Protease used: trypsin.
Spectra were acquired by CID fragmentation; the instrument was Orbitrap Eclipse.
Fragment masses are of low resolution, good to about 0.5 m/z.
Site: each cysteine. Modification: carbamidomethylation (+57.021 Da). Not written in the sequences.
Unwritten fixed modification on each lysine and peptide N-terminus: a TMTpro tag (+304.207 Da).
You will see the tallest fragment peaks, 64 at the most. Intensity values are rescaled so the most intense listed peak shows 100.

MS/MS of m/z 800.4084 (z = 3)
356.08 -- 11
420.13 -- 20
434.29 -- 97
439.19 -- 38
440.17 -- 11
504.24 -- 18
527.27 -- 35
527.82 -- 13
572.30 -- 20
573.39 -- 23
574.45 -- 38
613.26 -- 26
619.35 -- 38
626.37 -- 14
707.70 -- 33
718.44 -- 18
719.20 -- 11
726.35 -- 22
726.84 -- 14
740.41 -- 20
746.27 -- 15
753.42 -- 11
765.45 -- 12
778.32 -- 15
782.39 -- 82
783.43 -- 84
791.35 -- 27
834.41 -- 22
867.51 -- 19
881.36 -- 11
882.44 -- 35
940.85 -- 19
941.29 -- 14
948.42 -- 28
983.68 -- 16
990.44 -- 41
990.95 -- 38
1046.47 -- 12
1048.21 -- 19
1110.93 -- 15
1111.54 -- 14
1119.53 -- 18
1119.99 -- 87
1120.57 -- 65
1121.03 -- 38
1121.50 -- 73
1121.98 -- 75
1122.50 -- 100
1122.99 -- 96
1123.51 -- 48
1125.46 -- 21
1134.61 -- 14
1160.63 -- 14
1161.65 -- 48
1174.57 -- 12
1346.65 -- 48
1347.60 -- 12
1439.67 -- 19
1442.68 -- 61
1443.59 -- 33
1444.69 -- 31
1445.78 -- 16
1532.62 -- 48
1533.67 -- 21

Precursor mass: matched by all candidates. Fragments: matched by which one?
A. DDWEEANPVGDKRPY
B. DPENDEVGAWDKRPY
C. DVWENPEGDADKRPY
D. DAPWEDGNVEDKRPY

C, that is, DVWENPEGDADKRPY.

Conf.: very strong
What each peak is:
420.13 b1
434.29 y4++
527.27 y6++
613.26 y8++
707.70 b13+++
726.35 y10++
740.41 b14+++
783.43 y11++
834.41 b4
867.51 y4
940.85 y13++
948.42 b5
990.44 y14++
1174.57 b7
1346.65 b9
1347.60 b9 isotope
1532.62 b11
1533.67 b11 isotope